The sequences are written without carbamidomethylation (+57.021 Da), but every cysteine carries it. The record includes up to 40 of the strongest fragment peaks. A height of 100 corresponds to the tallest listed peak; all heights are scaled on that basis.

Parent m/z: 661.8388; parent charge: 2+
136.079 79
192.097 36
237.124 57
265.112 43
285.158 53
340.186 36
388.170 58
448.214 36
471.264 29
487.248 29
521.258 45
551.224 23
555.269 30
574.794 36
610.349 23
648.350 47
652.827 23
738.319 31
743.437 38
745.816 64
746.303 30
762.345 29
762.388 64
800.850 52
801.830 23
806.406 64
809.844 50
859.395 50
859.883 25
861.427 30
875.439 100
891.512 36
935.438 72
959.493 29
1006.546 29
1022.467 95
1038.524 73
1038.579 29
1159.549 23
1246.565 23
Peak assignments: 136.079: imm Y | 285.158: b3 | 388.170: internal LNC | 448.214: b4 | 574.794: y9-18^2+ | 648.350: y5 | 652.827: precursor-18^2+ | 762.388: y6 | 1038.524: y8 | 1159.549: b10-17
Proposed peptide: VGQYLNCIVEK (probable, 90%)
Error: -5.3 ppm | Intensity explained: 28% | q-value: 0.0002 | Neutral mass: 1321.663 Da | Residues the ladder does not order: V1-Q3, C7-K11

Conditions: Sample: Homo sapiens. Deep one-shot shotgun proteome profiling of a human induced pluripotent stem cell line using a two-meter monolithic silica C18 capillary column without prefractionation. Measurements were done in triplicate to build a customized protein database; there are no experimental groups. Recorded for this sample: strain: induced pluripotent stem cell line 606A1, passage 46; material: cell lysate. Digest: trypsin. Instrument | TripleTOF 5600.